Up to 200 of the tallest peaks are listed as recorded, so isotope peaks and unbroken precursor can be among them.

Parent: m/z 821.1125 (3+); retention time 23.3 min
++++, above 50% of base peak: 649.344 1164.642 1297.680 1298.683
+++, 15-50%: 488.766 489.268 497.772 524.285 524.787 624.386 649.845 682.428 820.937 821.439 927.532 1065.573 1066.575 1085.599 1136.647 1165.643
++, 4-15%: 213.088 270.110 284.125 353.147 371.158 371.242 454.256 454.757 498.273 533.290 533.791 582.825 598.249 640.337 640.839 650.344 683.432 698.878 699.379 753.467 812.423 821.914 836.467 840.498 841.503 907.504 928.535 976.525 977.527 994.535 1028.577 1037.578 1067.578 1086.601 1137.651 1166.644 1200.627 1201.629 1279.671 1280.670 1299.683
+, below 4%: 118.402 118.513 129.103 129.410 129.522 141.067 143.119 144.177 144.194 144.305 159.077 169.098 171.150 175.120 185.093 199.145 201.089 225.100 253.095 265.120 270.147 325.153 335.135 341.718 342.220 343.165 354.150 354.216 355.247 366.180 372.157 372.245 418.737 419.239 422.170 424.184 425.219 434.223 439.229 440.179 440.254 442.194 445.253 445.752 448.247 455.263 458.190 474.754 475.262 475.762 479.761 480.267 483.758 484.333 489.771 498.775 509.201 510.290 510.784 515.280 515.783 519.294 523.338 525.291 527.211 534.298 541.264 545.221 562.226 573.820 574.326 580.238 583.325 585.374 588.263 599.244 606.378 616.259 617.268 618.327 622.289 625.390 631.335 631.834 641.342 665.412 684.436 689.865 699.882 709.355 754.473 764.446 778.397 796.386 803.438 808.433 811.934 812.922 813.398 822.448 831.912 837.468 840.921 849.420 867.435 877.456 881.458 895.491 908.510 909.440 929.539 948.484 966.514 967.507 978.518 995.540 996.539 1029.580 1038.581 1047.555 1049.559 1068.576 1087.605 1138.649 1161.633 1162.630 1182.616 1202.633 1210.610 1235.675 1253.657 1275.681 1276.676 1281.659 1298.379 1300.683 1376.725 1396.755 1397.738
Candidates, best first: {"VVRPATPDASAVPDGTSSAPTLPVR": "99%"}
Modified residues: none
Elemental formula: C106H177N31O36
Calculated monoisotopic mass: 2460.2973 Da
Matched intensity: 82%
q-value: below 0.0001
Order not shown by the fragments: P4-A5, P7-D8, T21-L22, P23-V24
Peak annotations: y13 at 1297.680, b12 at 1164.642, y13 13C at 1298.683, y13++ at 649.344, b11 at 1065.573, y6 at 682.428, b10-H2O++ at 488.766, b12 13C at 1165.643, b11-H2O++ at 524.285, y13++ 13C at 649.845, b11 13C at 1066.575, a12 at 1136.647, y9 at 927.532, b10++ at 497.772, b10-H2O++ 13C at 489.268, b11-H2O++ 13C at 524.787, y11 at 1085.599, b6 at 624.386, y3 at 371.242, y8 at 840.498, y6 13C at 683.432, y13 13C2 at 1299.683, b11++ at 533.290, b10-H2O at 976.525, b9++ at 454.256, y7 at 753.467, a12 13C at 1137.651, y13-H2O++ at 640.337, b8 at 836.467, int(PD) at 213.088, y12 at 1200.627, y13-H2O at 1279.671, y9 13C at 928.535, a11 at 1037.578, y11 13C at 1086.601, int(PDAS) at 371.158, b10++ 13C at 498.273, b12 13C2 at 1166.644, b12++ at 582.825, y13-H2O++ 13C at 640.839, b10 at 994.535, y13++ 13C2 at 650.344, b11++ 13C at 533.791, b10-H2O 13C at 977.527, y14++ at 698.878, b9 at 907.504, y8 13C at 841.503, y10 at 1028.577, b11 13C2 at 1067.578, y12 13C at 1201.629, int(PDG) at 270.110, y13-H2O 13C at 1280.670, b9++ 13C at 454.757, int(PDA) at 284.125, y14++ 13C at 699.379, b8++ at 418.737, b3 at 355.247, y7 13C at 754.473, y1 at 175.120, b6 13C at 625.390, b8 13C at 837.468, y6++ at 341.718, b11-H2O++ 13C2 at 525.291, y3 13C at 372.245, b12++ 13C at 583.325, a11 13C at 1038.581, b10-H2O++ 13C2 at 489.771, int(PDGTS) at 458.190, int(PD-CO) at 185.093, int(PAT) at 270.147, b10 13C at 995.540, y10 13C at 1029.580, a12 13C2 at 1138.649, y5 at 585.374, y14 at 1396.755, b9 13C at 908.510, b2 at 199.145, int(PDASAV) at 541.264, b8++ 13C at 419.239, int(PDASA) at 442.194, a2 at 171.150, y6 13C2 at 684.436, b12-H2O++ at 573.820, b9-H2O++ at 445.253, y3-NH3 at 354.216, y13-H2O++ 13C2 at 641.342, b5 at 523.338, int(SSAP) at 343.165, y11 13C2 at 1087.605, b11++ 13C2 at 534.298, b10++ 13C2 at 498.775, y13 13C3 at 1300.683, b6-H2O at 606.378, b11-H2O at 1047.555, int(AS) at 159.077, y6++ 13C at 342.220, int(PA) at 169.098, y14++ 13C2 at 699.882, y9 13C2 at 929.539, b9++ 13C2 at 455.263, int(PDGTSS) at 545.221, b12-H2O++ 13C at 574.326, y12 13C2 at 1202.633, b11 13C3 at 1068.576, b10 13C2 at 996.539, y12-H2O at 1182.616, b14 at 1376.725, int(AS-H2O) at 141.067, b9-H2O++ 13C at 445.752

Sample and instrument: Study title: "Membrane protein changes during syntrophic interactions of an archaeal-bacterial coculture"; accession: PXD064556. The study covers Nitratidesulfovibrio vulgaris str. Hildenborough and Methanococcus maripaludis S2. Recorded for this sample: material: whole cells; medium: CCMA medium, anaerobic, 37 °C; time: stationary phase. The proteins were cleaved with trypsin. Fragmentation was carried out by HCD, with Orbitrap Exploris 480 as the instrument.